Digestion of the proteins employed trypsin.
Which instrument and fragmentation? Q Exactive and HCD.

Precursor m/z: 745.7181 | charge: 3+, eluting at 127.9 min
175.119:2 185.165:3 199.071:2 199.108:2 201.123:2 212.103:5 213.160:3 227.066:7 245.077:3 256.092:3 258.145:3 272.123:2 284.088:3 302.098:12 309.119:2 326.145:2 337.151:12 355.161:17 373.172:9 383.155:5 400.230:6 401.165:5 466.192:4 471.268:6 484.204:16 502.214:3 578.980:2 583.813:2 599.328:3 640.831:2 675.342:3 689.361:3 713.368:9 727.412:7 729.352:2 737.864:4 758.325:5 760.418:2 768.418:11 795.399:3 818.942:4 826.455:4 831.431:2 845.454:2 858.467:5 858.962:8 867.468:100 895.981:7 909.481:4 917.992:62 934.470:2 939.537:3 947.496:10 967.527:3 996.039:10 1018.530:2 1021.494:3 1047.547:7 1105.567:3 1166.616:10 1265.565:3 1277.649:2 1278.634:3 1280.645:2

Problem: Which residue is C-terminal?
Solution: R (arginine).

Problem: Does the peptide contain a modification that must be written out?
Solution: No, none.

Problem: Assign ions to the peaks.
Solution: 175.119 [y(1)]; 199.108 [int(TP)]; 201.123 [int(VT)]; 227.066 [b(2)-H2O]; 245.077 [b(2)]; 258.145 [int(GVT)]; 272.123 [int(DGV)]; 284.088 [b(3)-H2O]; 302.098 [b(3)]; 373.172 [a(4)]; 383.155 [b(4)-H2O]; 400.230 [y(3)]; 401.165 [b(4)]; 471.268 [y(4)]; 484.204 [b(5)-H2O]; 502.214 [b(5)]; 599.328 [y(5)]; 713.368 [y(6)]; 768.418 [y(13)++]; 818.942 [y(14)++]; 826.455 [y(7)]; 858.467 [y(15)-H2O++]; 858.962 [y(15)-NH3++]; 867.468 [y(15)++]; 909.481 [y(16)-NH3++]; 917.992 [y(16)++]; 939.537 [y(8)]; 967.527 [y(17)++]; 996.039 [y(18)++]

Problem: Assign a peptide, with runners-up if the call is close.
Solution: EDGVTPTPVREDILNQAPQR
Conf.: very high, 99%

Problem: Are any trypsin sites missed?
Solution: No cut occurred after R10, so the count is 1.

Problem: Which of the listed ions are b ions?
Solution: b2, b3, b4 and b5.

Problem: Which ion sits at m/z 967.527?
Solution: m/z 967.527 corresponds to y(17)++, i.e. the last 17 residues (VTPTPVREDILNQAPQR), charge 2+.

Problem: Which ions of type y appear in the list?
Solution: y1, y3, y4, y5, y6, y7, y8, y13, y14, y15, y16, y17 and y18.